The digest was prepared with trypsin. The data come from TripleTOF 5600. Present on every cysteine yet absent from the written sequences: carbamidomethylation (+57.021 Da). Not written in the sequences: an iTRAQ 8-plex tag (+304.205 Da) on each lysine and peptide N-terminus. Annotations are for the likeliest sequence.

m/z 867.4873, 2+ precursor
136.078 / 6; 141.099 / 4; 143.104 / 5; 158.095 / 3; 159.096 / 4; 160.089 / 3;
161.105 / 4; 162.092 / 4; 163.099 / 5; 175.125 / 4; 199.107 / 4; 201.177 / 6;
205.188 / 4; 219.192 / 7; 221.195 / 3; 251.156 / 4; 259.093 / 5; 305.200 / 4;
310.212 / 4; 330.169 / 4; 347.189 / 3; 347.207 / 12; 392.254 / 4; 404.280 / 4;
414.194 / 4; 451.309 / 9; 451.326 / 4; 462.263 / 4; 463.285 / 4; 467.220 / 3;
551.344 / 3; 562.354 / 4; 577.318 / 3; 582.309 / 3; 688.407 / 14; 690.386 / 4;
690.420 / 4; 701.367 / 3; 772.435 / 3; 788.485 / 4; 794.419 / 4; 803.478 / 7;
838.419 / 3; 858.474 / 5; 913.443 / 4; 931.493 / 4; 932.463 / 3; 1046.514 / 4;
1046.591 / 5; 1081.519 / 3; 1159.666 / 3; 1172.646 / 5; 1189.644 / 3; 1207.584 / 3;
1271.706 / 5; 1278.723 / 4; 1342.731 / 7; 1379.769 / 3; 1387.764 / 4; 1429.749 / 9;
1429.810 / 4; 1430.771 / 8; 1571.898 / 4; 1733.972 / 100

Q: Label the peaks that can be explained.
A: 158.095 -> y1-NH3, 347.207 -> y3, 392.254 -> b1, 463.285 -> b2, 562.354 -> b3, 688.407 -> y6, 690.420 -> b4, 803.478 -> b5, 858.474 -> precursor-H2O++, 931.493 -> y8, 1046.591 -> b7, 1159.666 -> b8, 1172.646 -> y10, 1271.706 -> y11, 1342.731 -> y12, 1387.764 -> b10

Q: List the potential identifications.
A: SAVQLQDLLDATR, secure

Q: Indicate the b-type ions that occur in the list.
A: b1, b2, b3, b4, b5, b7, b8 and b10.

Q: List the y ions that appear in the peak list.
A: y3, y6, y8, y10, y11 and y12.

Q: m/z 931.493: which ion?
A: m/z 931.493 is due to y8, that is, the last 8 residues (QDLLDATR), charge 1+.

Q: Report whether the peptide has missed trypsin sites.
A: None were missed.